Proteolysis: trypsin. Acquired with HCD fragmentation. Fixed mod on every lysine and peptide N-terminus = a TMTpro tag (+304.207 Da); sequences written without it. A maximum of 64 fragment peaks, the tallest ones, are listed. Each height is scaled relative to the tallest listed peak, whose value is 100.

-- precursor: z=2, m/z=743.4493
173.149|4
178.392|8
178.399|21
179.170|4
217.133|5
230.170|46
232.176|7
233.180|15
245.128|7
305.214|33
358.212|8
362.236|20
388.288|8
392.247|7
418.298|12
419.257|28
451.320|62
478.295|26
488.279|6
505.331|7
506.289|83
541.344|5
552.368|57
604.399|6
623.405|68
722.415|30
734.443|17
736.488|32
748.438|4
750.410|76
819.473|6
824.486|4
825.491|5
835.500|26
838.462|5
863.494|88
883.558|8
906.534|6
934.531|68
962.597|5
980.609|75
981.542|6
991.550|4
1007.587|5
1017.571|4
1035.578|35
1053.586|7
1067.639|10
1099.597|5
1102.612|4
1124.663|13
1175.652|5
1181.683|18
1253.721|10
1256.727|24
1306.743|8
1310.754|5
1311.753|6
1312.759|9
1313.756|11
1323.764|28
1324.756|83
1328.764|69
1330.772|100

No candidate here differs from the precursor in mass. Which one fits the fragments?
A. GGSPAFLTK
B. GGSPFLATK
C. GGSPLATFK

B = GGSPFLATK.

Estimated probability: 0.99
Annotation: 217.133 (PF-CO internal), 245.128 (PF internal), 305.214 (intact tag), 358.212 (PFL internal), 362.236 (b_1), 419.257 (b_2), 451.320 (y_1), 478.295 (a_3), 488.279 (b_3-H2O), 506.289 (b_3), 552.368 (y_2), 623.405 (y_3), 722.415 (a_5), 734.443 (p-H2O²⁺), 736.488 (y_4), 750.410 (b_5), 835.500 (a_6), 863.494 (b_6), 883.558 (y_5), 906.534 (a_7), 934.531 (b_7), 962.597 (y_6-H2O), 980.609 (y_6), 1007.587 (a_8), 1017.571 (b_8-H2O), 1035.578 (b_8), 1067.639 (y_7), 1124.663 (y_8)